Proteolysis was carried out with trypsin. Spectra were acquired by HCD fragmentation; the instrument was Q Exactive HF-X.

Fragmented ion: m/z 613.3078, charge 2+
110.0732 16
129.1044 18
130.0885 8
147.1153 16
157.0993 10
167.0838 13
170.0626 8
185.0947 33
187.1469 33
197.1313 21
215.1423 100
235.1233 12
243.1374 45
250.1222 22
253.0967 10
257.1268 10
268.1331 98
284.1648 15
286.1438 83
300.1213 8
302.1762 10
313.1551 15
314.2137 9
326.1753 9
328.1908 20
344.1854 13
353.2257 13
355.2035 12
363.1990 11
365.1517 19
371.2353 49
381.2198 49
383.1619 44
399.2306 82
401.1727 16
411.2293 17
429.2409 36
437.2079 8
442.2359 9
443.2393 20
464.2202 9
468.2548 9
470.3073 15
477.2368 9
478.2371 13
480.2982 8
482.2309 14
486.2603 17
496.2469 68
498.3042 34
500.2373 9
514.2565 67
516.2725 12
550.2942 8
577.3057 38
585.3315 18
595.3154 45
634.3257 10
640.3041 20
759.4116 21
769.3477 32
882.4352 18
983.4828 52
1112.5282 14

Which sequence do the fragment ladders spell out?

Precursor m/z 613.3078 at 2+ works out to 1224.601 Da neutral mass.

y series (read from the C-terminus; start 19.018, water plus a proton):
y1 147.1153: +128.0975 = K
y? 477.2368: +330.1215 = a gap (residues unknown)
y? 640.3041: +163.0673 = Y
y? 769.3477: +129.0436 = E
y? 882.4352: +113.0875 = L/I
y? 983.4828: +101.0476 = T
y? 1112.5282: +129.0454 = E
Whole peptide (MH+) minus the last y ion: 113.08 = L/I

b ions, from the N-terminus, starting at a proton (1.007):
b2 243.1374: +242.1301 = a mass that would fit E + L/I, or K + N
b3 344.1854: +101.0480 = T

Combined: LETLEY[gap 330.1215]K. These steps give only the mass of each gap. L stands for leucine or isoleucine, which have the same mass.

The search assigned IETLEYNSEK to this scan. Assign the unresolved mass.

330.1215 = NSE (calculated 330.118)
Total: 1224.587 Da calculated, 1224.601 Da from the precursor.

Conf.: near certain
Fragment annotation: 147.1153 [y(1)], 477.2368 [y(4)], 640.3041 [y(5)], 769.3477 [y(6)], 882.4352 [y(7)], 983.4828 [y(8)], 1112.5282 [y(9)], 243.1374 [b(2)], 344.1854 [b(3)], 129.1044 [y(1)-H2O], 130.0885 [y(1)-NH3], 326.1753 [b(3)-H2O], 215.1423 [a(2)], 365.1517 [internal YNS]